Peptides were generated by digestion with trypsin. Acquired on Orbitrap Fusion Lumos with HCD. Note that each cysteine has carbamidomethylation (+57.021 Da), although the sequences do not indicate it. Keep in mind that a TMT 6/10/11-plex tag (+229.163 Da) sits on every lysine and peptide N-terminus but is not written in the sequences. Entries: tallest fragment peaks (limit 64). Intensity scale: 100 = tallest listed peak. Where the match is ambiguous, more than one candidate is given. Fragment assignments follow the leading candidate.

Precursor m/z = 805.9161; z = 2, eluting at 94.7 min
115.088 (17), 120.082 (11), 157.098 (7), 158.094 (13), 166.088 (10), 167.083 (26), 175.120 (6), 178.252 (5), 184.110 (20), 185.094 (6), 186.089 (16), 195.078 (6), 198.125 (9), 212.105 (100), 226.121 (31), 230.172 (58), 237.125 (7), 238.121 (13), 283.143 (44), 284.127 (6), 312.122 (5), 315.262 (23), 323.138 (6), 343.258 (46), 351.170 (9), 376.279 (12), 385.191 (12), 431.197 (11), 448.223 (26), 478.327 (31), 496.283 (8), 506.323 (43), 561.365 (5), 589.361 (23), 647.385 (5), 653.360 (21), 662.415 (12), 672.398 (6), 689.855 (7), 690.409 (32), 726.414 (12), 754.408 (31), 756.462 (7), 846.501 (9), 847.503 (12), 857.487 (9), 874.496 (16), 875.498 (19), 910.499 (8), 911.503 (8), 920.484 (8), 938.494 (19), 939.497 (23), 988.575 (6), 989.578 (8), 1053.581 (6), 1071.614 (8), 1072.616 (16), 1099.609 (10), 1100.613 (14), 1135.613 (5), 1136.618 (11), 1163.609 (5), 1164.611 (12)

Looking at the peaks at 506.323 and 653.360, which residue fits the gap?
Subtraction gives 147.037, which matches the residue mass of methionine (M) with oxidation (147.035).

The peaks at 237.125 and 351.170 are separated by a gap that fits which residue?
It works out to 114.045, which fits asparagine (N) (residue mass 114.043).

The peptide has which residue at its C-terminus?
Phenylalanine, symbol F.

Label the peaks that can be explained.
120.082: imm F, 166.088: y1, 230.172: cleaved tag, 237.125: y2, 283.143: internal PNA, 315.262: a1, 343.258: b1, 351.170: y3, 431.197: y4-NH3, 448.223: y4, 478.327: a2, 506.323: b2, 589.361: b3-CH4SO, 653.360: b3, 690.409: b4-CH4SO, 726.414: a4, 754.408: b4, 874.496: b6-CH4SO, 910.499: a6, 911.503: a6 13C, 920.484: b6-H2O, 938.494: b6, 1099.609: b8-CH4SO, 1100.613: b8-CH4SO 13C, 1135.613: a8, 1163.609: b8

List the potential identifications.
LYM(+15.99)TPSPQPNAF
Assignment confidence: 99%

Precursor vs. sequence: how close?
Using the theoretical m/z of 805.9079, one obtains an error of +10.1 ppm.

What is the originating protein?
Protease HtpX homolog (htpX, B8G2E4), residues 91 to 102.